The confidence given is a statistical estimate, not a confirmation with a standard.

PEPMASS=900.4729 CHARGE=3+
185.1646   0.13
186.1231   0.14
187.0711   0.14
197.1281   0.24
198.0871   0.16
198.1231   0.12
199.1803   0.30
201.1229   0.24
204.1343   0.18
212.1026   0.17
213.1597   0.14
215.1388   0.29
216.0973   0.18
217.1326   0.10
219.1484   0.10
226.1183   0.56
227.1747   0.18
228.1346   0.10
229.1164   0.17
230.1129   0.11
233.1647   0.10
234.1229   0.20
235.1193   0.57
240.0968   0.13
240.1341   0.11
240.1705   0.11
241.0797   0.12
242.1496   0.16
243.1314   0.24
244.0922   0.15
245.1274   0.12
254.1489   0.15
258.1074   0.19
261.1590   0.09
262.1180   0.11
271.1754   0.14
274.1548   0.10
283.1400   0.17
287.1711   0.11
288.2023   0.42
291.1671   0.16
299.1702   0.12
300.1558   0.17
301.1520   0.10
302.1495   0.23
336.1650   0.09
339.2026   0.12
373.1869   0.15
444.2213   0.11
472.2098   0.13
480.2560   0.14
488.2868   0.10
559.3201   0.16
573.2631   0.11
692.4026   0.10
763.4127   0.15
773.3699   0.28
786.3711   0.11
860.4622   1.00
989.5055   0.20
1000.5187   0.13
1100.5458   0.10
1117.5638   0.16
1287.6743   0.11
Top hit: ASGVGGGSNVLTGLIEGLQEPGFAAELR
Estimated confidence: 0.90
Runners-up: none in contention
Precursor error: +1.6 ppm
Intensity explained: 37%
Bonds covered: 12 of 27
Neutral mass: 2698.397 Da
Explained peaks:
  860.4622 y8
  288.2023 y2
  302.1495 internal PGF
  989.5055 y9
  216.0973 b3
  300.1558 internal IEG
  283.1400 internal SNV-H2O
  559.3201 y5
  198.0871 b3-H2O
  1117.5638 y10
  763.4127 y7
  373.1869 internal PGFA
  271.1754 y2-NH3
  1000.5187 b12
  299.1702 internal GLQ
  573.2631 b8
  1287.6743 y12
  444.2213 internal PGFAA
  786.3711 b10
  301.1520 internal SNV
  1100.5458 y10-NH3
  488.2868 y4

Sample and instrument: The proteins had been digested by trypsin. Fragmentation type: HCD.